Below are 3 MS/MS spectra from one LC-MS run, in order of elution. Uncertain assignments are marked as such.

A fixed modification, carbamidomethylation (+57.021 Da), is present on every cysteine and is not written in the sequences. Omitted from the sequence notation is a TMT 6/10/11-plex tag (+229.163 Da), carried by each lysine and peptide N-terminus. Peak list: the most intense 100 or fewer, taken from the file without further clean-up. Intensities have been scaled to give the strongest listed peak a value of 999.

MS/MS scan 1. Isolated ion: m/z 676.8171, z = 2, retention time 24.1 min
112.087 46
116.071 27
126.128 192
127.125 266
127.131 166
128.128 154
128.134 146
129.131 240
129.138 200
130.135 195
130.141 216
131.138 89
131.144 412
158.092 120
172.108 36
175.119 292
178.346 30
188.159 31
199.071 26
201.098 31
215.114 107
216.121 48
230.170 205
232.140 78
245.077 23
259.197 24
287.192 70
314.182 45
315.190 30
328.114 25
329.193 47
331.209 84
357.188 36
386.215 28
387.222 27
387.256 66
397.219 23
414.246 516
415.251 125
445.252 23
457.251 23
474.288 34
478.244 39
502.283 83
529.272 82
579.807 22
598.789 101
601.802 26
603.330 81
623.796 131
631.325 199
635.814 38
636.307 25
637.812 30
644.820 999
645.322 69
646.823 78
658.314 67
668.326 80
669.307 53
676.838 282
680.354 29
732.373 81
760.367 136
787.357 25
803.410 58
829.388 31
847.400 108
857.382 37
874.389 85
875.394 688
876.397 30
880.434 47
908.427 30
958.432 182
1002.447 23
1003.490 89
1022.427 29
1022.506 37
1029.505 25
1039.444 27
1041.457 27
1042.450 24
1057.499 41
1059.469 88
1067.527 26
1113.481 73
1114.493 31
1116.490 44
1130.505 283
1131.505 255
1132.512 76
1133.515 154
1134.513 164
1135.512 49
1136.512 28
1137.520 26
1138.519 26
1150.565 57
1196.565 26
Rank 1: unknown

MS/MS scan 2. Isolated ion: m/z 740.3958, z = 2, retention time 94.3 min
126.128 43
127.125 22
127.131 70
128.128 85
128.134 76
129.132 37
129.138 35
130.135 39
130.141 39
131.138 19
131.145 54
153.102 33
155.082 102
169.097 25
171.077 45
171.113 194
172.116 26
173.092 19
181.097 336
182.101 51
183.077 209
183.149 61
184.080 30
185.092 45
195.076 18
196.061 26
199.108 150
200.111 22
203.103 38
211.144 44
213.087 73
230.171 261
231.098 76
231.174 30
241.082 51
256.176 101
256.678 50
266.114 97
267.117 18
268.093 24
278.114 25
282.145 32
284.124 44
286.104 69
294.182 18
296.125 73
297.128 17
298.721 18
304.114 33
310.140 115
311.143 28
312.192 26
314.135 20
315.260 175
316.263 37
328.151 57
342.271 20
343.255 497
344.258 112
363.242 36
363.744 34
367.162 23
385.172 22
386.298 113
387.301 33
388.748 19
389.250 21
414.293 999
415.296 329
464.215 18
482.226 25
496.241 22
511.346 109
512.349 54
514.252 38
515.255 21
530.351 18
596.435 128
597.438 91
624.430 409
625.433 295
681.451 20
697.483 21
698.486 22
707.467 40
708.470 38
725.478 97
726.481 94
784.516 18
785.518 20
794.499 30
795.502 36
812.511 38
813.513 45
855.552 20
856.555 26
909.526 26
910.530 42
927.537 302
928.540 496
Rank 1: unassigned

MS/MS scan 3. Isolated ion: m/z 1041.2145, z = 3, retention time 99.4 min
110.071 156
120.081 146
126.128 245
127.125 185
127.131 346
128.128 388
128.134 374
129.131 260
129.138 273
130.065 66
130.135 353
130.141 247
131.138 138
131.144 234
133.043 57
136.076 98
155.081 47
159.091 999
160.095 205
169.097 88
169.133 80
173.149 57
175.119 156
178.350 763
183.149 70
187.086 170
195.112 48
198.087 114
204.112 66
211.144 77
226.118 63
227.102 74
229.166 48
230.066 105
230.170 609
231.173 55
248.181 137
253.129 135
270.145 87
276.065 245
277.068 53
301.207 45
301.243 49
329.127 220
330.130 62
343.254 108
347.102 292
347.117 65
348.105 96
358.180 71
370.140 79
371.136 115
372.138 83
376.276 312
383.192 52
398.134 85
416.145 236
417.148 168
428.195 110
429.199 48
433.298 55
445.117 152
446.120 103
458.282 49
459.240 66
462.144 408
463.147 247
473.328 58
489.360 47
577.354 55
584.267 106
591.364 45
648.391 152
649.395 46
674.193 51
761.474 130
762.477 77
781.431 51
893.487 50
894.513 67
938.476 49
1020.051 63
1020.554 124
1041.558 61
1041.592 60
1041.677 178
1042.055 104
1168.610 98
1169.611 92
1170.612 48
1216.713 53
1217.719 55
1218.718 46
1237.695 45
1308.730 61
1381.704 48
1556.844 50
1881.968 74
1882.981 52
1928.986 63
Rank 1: no reliable match

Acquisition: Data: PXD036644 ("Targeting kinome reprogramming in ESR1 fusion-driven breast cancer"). Species listed for the study: Homo sapiens and Mus musculus. Cryo-pulverized tumors lysed in 8M urea, LysC/trypsin digested, TMT11 labelled, high-pH RP fractionated (96 to 25 fractions); Fe-NTA phosphopeptide enrichment; Easy-nLC 1200 with Orbitrap Fusion Lumos, HCD. Sample details: material: patient-derived xenograft tumor; clinical group: ER-positive breast cancer; fraction: 04. The peptides result from digestion with trypsin. These are HCD spectra.